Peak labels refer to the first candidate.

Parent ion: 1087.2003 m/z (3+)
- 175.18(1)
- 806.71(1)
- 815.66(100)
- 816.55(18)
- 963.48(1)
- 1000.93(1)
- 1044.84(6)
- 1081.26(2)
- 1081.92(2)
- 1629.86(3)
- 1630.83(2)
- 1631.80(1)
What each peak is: none
Top candidate: unidentified
Precursor neutral mass: 3258.579 Da

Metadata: Derived from Mus musculus. enzyme=trypsin. Instrument: Orbitrap Fusion, HCD. Low-resolution MS/MS; allow 0.5 m/z on fragment masses.